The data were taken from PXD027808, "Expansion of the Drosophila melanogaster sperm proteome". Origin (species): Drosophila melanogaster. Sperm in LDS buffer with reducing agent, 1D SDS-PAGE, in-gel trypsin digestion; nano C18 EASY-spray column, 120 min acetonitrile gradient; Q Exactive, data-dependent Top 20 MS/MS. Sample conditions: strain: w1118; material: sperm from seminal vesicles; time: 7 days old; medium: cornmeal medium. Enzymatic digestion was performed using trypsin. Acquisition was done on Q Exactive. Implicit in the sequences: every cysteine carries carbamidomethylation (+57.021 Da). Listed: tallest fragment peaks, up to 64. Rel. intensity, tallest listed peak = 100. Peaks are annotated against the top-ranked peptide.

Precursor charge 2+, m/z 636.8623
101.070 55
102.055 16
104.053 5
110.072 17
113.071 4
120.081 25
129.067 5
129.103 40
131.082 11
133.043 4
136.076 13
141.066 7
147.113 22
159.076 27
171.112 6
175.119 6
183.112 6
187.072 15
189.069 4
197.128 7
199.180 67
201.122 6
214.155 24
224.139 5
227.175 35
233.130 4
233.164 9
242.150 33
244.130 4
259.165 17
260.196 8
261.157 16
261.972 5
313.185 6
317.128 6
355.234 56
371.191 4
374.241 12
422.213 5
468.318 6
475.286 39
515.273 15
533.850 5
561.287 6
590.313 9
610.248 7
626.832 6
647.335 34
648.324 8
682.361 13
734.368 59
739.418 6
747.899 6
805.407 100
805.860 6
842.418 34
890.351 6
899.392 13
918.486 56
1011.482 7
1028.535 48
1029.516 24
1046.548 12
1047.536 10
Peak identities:
- imm(Q), 101.070
- y1-H2O, 129.103
- internal AS-CO, 131.082
- internal AS-H2O, 141.066
- y1, 147.113
- internal AS, 159.076
- a2, 199.180
- internal IQ-CO, 214.155
- b2, 227.175
- internal IQ, 242.150
- y2, 260.196
- internal QLA, 313.185
- b3, 355.234
- y3, 374.241
- b4, 468.318
- y4, 475.286
- y5, 590.313
- y6, 647.335
- y7, 734.368
- y8, 805.407
- y9, 918.486
- y10-H2O, 1028.535
- y10-NH3, 1029.516
- y10, 1046.548
Leading candidate: LIQLASGN(deam)TNLK
Posterior probability: 99%
Other candidates: none
Monoisotopic mass: 1271.7085 Da
Error: +1.2 ppm
Explained intensity: 69%
Measured neutral mass: 1271.710 Da
Stretches of unproven order: none